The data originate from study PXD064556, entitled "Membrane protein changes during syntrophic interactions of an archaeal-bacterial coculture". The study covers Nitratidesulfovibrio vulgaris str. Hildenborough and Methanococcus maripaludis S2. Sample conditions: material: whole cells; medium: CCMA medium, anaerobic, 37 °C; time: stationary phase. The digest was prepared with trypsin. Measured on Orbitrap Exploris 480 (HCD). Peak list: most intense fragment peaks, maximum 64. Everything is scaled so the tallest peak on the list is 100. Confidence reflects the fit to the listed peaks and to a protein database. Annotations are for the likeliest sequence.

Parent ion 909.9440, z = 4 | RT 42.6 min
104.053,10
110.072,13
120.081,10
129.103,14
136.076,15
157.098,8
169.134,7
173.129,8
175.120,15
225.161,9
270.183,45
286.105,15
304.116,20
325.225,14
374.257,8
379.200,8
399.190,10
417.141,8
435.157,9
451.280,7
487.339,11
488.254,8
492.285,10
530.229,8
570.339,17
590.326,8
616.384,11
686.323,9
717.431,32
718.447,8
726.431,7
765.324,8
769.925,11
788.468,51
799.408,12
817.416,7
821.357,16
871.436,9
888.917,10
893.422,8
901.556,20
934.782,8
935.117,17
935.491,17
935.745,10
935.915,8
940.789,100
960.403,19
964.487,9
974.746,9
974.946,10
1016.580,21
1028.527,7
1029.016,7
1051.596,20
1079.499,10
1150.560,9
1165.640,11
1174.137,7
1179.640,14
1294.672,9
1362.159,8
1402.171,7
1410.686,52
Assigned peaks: 104.053 is imm M | 120.081 is imm F | 129.103 is a2 | 136.076 is imm Y | 157.098 is b2 | 175.120 is y1 | 270.183 is b3 | 286.105 is int(TDS-H2O) | 304.116 is int(TDS) | 374.257 is y3 | 435.157 is int(MTDS) | 451.280 is y8++ | 487.339 is y4 | 590.326 is y10++ | 616.384 is y5 | 686.323 is b7-H2O | 717.431 is y6 | 788.468 is y7 | 799.408 is b8-H2O | 817.416 is b8 | 871.436 is y15++ | 901.556 is y8 | 940.789 is y25+++ | 1016.580 is y9 | 1028.527 is b11 | 1179.640 is y10 | 1294.672 is y11 | 1362.159 is y24++ | 1402.171 is y25-NH3++ | 1410.686 is y25++
Candidate sequences:
1) VGLMTDSIPGGFYNEKGEWGGFDYDIATEIAKR (prob. 99%)
Elemental formula: C164H242N40O52S | Monoisotopic mass: 3635.7242 Da | Error: +6.2 ppm | Protein: Amino acid ABC transporter, amino acid-binding protein (DVU_0752, Q72E27) | Residues: 38-70 | Precursor neutral mass: 3635.747 Da | Residues whose order the peaks leave open: V1-G2, M4-I8, F12-E18, W19-F22, A31-K32